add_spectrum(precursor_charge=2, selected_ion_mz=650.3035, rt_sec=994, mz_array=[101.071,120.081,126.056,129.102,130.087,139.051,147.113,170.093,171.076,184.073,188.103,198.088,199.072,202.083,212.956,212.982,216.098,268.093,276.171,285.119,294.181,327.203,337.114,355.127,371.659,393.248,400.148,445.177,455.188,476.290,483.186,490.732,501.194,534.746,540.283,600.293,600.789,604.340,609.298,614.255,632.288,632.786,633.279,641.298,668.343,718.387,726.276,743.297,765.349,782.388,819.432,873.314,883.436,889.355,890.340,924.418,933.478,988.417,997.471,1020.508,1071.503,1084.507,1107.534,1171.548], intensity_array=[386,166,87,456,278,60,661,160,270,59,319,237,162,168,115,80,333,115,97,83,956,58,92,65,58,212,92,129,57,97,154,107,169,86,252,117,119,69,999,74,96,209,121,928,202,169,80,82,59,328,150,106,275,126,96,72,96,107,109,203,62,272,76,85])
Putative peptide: QSSNTNQM(ox)VFK
Estimated probability: 0.99
Other contenders: none
Modifications: oxidation on M8; Chemical formula: C53H86N16O20S; Calculated mass: 1298.5925 Da; Explained intensity: 69%; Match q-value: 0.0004
Peak labels: a1 at 101.071 | imm. F at 120.081 | y1-H2O at 129.102 | y1-NH3 at 130.087 | y1 at 147.113 | int SN-H2O at 184.073 | a2 at 188.103 | b2-H2O at 198.088 | b2-NH3 at 199.072 | int SN at 202.083 | b2 at 216.098 | y2-H2O at 276.171 | b3-H2O at 285.119 | y2 at 294.181 | y3 at 393.248 | b4-NH3 at 400.148 | y4-CH4SO at 476.290 | y8-NH3++ at 490.732 | b5-NH3 at 501.194 | y4 at 540.283 | b6-H2O at 614.255 | precursor-H2O++ at 641.298 | y5 at 668.343 | y6-CH4SO at 718.387 | b7-NH3 at 743.297 | y6 at 782.388 | y7-CH4SO at 819.432 | y7 at 883.436 | b8-H2O at 889.355 | b8-NH3 at 890.340 | y8-CH4SO at 933.478 | b9-H2O at 988.417 | y8 at 997.471 | y9-CH4SO at 1020.508 | y9 at 1084.507 | y10 at 1171.548

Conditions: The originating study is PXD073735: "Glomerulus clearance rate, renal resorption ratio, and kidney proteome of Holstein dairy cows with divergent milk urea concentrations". The sample under study is from Bos taurus. Sample details: strain: German Holstein; material: kidney cortex and medulla; medium: total mixed ration, 15% crude protein. Digest: trypsin. Which instrument? Q Exactive HF.